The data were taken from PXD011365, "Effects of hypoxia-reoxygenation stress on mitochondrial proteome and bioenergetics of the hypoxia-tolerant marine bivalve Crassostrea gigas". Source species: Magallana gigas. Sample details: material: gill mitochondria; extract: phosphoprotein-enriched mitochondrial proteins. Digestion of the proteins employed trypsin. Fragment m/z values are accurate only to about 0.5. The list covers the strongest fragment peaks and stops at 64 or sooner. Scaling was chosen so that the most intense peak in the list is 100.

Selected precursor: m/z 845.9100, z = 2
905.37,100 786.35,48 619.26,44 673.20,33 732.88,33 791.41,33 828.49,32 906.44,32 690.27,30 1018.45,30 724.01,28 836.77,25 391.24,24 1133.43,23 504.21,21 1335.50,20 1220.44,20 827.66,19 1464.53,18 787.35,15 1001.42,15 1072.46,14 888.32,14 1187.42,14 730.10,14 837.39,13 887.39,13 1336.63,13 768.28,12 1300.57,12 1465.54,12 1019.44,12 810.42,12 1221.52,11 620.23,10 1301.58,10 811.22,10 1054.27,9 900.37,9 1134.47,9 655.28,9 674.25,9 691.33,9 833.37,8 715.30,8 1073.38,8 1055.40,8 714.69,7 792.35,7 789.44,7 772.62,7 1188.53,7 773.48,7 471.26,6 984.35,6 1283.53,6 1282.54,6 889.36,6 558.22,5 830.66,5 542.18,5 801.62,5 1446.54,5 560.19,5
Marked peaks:
905.37 → y8
786.35 → b7
619.26 → y5
673.20 → b6
732.88 → y13++
791.41 → y7
906.44 → y8 isotope
690.27 → y6
1018.45 → y9
836.77 → parent-H2O++
391.24 → y3
1133.43 → y10
504.21 → y4
1335.50 → y12
1220.44 → y11
1464.53 → y13
787.35 → b7 isotope
1001.42 → b9
1072.46 → b10
888.32 → y8-NH3
1187.42 → b11
887.39 → y8-H2O
1336.63 → y12 isotope
768.28 → b7-H2O
1300.57 → b12
1465.54 → y13 isotope
1019.44 → y9 isotope
1221.52 → y11 isotope
620.23 → y5 isotope
1301.58 → b12 isotope
900.37 → b8
1134.47 → y10 isotope
655.28 → b6-H2O
674.25 → b6 isotope
691.33 → y6 isotope
1073.38 → b10 isotope
792.35 → y7 isotope
789.44 → y14++
1188.53 → b11 isotope
471.26 → b4
984.35 → b9-NH3
1283.53 → b12-NH3
1282.54 → b12-H2O
889.36 → y8-NH3 isotope
558.22 → b5
1446.54 → y13-H2O
Sequences that fit:
#1 LIEDSDINTADITDR, probability 99%
PTMs: none
Calculated mass: 1689.8057 Da
Matched intensity: 80%
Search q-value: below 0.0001
Precursor neutral mass: 1689.805 Da
Residues the ladder does not order: T13-R15